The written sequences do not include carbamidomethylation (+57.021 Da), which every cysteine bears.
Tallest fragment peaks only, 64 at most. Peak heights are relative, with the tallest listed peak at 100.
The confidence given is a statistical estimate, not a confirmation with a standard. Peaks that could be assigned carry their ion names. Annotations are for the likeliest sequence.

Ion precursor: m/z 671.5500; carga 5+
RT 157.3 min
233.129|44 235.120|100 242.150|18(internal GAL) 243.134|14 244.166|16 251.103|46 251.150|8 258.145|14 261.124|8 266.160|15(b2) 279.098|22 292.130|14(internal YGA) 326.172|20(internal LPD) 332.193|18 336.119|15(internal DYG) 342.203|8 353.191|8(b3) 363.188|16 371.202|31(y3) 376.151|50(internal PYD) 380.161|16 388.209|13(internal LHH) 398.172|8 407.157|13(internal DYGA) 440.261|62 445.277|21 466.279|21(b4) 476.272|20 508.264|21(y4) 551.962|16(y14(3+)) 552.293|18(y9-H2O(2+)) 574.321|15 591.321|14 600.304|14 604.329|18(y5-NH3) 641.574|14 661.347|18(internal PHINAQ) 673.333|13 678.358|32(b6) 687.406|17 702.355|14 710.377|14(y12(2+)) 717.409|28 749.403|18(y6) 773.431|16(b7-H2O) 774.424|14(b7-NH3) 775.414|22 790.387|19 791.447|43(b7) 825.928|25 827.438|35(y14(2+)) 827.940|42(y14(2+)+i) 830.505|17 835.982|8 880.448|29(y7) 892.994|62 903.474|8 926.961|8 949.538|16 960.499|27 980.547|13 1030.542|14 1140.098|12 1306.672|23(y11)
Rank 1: KHSLPDLPYDYGALEPHINAQIMQLHHSK as its M+1 isotope
Confidence: 90%
Bonds covered: 12 of 28
From protein: Superoxide dismutase [Mn], mitochondrial (SOD2, P04179)
Protein positions: 25-53
Organism: Homo sapiens
Order not shown by the fragments: K1-H2, P5-D6, P8-E15, P16-H17, N19-I22, Q24-L25, H27-K29

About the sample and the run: organism=Homo sapiens. The sample: material: colon mucosa biopsy (sigmoid); clinical group: healthy control; method: nanoLC C18, Q Exactive Plus, positive DDA, label-free. Spectra were acquired by HCD fragmentation.